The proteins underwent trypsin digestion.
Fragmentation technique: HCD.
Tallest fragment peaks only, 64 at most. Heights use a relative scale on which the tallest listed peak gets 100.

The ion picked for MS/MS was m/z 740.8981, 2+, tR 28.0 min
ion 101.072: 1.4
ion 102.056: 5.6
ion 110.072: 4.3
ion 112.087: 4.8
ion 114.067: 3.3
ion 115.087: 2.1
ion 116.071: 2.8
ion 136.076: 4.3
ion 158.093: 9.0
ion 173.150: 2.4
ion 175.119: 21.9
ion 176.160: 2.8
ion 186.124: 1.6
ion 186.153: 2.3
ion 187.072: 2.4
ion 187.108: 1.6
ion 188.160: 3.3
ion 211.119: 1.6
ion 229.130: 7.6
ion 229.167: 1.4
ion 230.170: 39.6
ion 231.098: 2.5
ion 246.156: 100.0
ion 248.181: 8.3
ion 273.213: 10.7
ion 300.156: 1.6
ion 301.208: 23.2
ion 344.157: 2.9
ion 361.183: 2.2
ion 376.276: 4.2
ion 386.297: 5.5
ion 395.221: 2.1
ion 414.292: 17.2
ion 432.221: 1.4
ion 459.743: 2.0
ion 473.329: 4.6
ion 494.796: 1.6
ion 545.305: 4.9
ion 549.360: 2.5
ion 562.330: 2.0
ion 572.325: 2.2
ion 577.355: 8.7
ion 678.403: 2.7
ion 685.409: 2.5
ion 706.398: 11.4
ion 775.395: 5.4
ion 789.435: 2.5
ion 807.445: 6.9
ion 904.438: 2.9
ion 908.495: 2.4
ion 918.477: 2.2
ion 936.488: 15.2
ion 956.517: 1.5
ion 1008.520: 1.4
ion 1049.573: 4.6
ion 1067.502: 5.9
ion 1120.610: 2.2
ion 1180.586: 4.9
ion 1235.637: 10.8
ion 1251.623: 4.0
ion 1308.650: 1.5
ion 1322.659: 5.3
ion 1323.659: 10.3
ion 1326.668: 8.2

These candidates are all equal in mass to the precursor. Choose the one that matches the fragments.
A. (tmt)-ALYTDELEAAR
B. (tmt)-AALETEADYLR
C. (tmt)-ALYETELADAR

Candidate C.

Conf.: 99%
Annotated peaks: immonium E at 102.056 | immonium R-NH3 at 112.087 | immonium Y at 136.076 | y1-NH3 at 158.093 | y1 at 175.119 | int(AD) at 187.072 | y2-NH3 at 229.130 | tag ion at 230.170 | int(ET) at 231.098 | y2 at 246.156 | a1 at 273.213 | int(LAD) at 300.156 | b1 at 301.208 | y3-NH3 at 344.157 | y3 at 361.183 | a2 at 386.297 | b2 at 414.292 | y4 at 432.221 | y5 at 545.305 | a3 at 549.360 | b3 at 577.355 | a4 at 678.403 | b4 at 706.398 | y7 at 775.395 | b5-H2O at 789.435 | b5 at 807.445 | y8 at 904.438 | a6 at 908.495 | b6-H2O at 918.477 | b6 at 936.488 | b7 at 1049.573 | y9 at 1067.502 | b8 at 1120.610 | y10 at 1180.586 | b9 at 1235.637